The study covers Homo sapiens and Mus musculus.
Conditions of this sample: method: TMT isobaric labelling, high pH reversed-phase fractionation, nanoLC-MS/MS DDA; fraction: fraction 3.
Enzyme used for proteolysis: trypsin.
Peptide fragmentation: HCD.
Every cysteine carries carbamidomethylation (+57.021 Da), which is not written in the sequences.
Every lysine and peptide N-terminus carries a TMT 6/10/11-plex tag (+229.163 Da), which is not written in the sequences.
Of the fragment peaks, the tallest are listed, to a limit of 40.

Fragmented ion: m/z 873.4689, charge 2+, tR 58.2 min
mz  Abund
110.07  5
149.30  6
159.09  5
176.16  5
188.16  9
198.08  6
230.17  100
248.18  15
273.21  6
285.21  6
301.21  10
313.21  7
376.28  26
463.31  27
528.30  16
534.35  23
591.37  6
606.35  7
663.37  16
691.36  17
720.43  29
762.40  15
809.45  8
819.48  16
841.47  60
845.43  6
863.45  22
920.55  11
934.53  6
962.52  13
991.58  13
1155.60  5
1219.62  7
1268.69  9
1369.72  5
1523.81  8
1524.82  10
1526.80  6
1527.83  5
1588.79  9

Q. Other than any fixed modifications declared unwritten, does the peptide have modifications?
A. Yes. Modification entry: oxidation on M1.

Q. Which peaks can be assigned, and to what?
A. 376.28 [y(1)]; 463.31 [y(2)]; 534.35 [y(3)]; 720.43 [y(4)]; 920.55 [y(6)]; 991.58 [y(7)]; 1268.69 [y(9)]; 1369.72 [y(10)]; 528.30 [b(3)-CH4SO]; 691.36 [b(4)-CH4SO]; 762.40 [b(5)-CH4SO]; 863.45 [b(6)-CH4SO]; 962.52 [b(7)-CH4SO]; 841.47 [precursor-CH4SO++]; 159.09 [immonium W]; 230.17 [cleaved tag]

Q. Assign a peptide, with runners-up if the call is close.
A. M(ox)TNYATVWASK
Confidence in the match: 99%

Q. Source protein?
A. ATP-dependent RNA helicase A (DHX9, Q08211, Homo sapiens), residues 745 to 755 (not unique: other genes encoding it, 1).

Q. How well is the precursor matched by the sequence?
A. Compared with the calculated m/z (873.4685), the error amounts to +0.5 ppm.

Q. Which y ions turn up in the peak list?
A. y1, y2, y3, y4, y6, y7, y9 and y10.